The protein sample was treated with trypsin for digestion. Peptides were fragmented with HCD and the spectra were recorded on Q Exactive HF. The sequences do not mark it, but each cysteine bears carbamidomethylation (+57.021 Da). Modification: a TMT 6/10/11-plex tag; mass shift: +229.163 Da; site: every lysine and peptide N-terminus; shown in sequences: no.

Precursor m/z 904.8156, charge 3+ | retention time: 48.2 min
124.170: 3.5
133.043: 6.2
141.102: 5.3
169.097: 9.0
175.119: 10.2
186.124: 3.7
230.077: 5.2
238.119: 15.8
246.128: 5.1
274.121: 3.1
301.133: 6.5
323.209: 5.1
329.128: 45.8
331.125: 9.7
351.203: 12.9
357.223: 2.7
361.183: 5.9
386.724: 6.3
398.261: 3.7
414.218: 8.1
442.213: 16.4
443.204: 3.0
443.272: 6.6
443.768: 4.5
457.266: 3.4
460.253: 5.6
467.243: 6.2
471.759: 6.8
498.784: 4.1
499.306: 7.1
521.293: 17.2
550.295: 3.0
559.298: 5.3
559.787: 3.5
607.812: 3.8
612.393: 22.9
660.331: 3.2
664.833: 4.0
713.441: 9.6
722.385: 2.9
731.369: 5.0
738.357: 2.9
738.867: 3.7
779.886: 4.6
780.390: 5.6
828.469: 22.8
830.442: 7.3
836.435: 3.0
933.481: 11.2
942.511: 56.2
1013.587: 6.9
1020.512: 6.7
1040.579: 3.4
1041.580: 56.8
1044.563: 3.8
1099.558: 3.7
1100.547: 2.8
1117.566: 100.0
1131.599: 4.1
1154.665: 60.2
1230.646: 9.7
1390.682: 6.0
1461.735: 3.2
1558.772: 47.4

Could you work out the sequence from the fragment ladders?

The precursor at m/z 904.8156 with charge 3+ has a neutral mass of 2711.425 Da.

y ions in order from the C-terminus, measured from water plus a proton (19.018):
y1 175.119: +156.101 = R
y? 361.183: +186.064 = possibly W, or A + D, or E + G (order not shown)
y? 460.253: +99.070 = V
y? 722.385: +262.132 = possibly V + Y (order not shown)
y? 836.435: +114.050 = N
y? 933.481: +97.046 = P
y? 1020.512: +87.031 = S
y? 1117.566: +97.054 = P
y? 1230.646: +113.080 = L/I
y? 1390.682: +160.036 = C(+57.02)
y? 1558.772: +168.090 = possibly A + P (order not shown)
From the final y ion to the full peptide (MH+): 1153.66 = residues left unassigned

b ions read from the N-terminal end; the starting point is a proton (1.007):
b2 398.261: +397.254 = possibly A + P, after taking off the terminal +229.16 (order not shown)
b3 499.306: +101.045 = T
b4 612.393: +113.087 = L/I
b5 713.441: +101.048 = T
b6 828.469: +115.028 = D
b7 942.511: +114.042 = N
b8 1041.580: +99.069 = V
b9 1154.665: +113.085 = L/I

These steps get as far as [gap 397.254]TLTDNVL[gap 168.090]CLPSPN[gap 262.132]V[gap 186.064]R, leaving the gaps open. Any L could be I.

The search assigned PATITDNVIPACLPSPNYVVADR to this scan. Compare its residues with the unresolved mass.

Gap 397.254 -> [+229.1629]-PA (397.253)
Gap 168.090 -> PA (168.090)
Gap 262.132 -> YV (262.132)
Gap 186.064 -> AD (186.064)
Its calculated mass is 2711.416 Da, and the precursor gives 2711.425.

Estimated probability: 99%
Identified fragments:
m/z 133.043: imm(C(cam))
m/z 141.102: internal PA-CO
m/z 169.097: internal PA
m/z 175.119: y1
m/z 230.077: internal DN
m/z 246.128: internal CL-CO
m/z 274.121: internal CL
m/z 329.128: internal PAC
m/z 331.125: internal TDN
m/z 361.183: y3
m/z 398.261: b2
m/z 442.213: internal IPAC
m/z 460.253: y4
m/z 467.243: y8^2
m/z 499.306: b3
m/z 612.393: b4
m/z 713.441: b5
m/z 722.385: y6
m/z 731.369: y13^2
m/z 779.886: y14^2
m/z 780.390: y14^2 isotope
m/z 828.469: b6
m/z 836.435: y7
m/z 933.481: y8
m/z 942.511: b7
m/z 1013.587: a8
m/z 1020.512: y9
m/z 1041.580: b8
m/z 1099.558: y10-H2O
m/z 1100.547: y10-NH3
m/z 1117.566: y10
m/z 1154.665: b9
m/z 1230.646: y11
m/z 1390.682: y12
m/z 1558.772: y14